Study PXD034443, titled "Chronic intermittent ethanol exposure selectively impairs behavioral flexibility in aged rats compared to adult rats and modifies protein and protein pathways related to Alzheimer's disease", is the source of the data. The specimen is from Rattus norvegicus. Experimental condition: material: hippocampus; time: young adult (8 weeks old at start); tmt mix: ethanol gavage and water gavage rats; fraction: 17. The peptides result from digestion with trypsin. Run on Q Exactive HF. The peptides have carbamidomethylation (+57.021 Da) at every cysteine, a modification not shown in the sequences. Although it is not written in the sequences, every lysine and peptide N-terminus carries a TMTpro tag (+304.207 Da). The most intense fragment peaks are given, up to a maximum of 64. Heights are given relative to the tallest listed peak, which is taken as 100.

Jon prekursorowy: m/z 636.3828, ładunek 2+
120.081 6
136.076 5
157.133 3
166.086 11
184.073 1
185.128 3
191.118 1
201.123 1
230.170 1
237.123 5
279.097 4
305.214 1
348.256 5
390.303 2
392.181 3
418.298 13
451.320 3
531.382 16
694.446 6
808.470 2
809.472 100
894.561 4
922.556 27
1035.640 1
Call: ILYDILAF
P(correct): 99%
Modifications: only the fixed ones
Calculated mass: 1270.7498 Da
Precursor mass error: +1.0 ppm
Bonds covered: 7 of 7
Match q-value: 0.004
From protein: DnaJ homolog subfamily C member 10 (Dnajc10, Q498R3)
Position in protein: 439-446
Species: Rattus norvegicus
Cleavage: one end was not made by the enzyme
Residues whose order the peaks leave open: none
Peak assignments:
166.086,y1
237.123,y2
418.298,b1
531.382,b2
694.446,b3
809.472,b4
922.556,b5
1035.640,b6
390.303,a1
894.561,a5
157.133,int LA-CO
185.128,int LA
279.097,int YD
392.181,int LYD
120.081,imm. F
136.076,imm. Y
305.214,tag ion